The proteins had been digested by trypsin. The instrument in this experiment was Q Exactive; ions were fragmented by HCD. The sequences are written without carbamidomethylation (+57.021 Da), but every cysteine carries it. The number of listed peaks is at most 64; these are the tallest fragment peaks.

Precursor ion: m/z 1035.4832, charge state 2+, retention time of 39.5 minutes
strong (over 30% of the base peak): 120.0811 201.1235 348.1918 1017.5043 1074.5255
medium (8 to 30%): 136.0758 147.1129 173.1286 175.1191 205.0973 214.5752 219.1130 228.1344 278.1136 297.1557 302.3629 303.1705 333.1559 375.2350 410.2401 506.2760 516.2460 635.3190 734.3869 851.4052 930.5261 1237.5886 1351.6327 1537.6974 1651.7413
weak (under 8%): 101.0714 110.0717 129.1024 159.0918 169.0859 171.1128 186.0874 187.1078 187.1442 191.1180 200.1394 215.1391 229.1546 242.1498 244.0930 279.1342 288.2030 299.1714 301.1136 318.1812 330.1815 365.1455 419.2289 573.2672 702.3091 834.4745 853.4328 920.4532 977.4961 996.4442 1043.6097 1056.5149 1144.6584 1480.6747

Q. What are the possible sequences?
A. {"SLFANGQ(+0.98)NYGPGEVEMSLR": "firm, 98%"}

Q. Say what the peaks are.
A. {"175.1191": "y1", "288.2030": "y2", "375.2350": "y3", "506.2760": "y4", "635.3190": "y5", "734.3869": "y6", "920.4532": "y8", "1017.5043": "y9", "1074.5255": "y10", "1237.5886": "y11", "1351.6327": "y12", "1480.6747": "y13", "1537.6974": "y14", "1651.7413": "y15", "201.1235": "b2", "348.1918": "b3", "419.2289": "b4", "996.4442": "b9", "1056.5149": "y10-H2O", "330.1815": "b3-H2O", "516.2460": "b5-NH3", "573.2672": "b6-NH3", "702.3091": "b7-NH3", "173.1286": "a2", "186.0874": "internal-AN", "191.1180": "internal-FA-CO", "219.1130": "internal-FA", "244.0930": "internal-Q(+0.98)N", "278.1136": "internal-NY", "301.1136": "internal-NGQ(+0.98)", "333.1559": "internal-FAN", "120.0811": "immonium F", "136.0758": "immonium Y"}

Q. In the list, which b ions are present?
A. b2, b3, b4 and b9.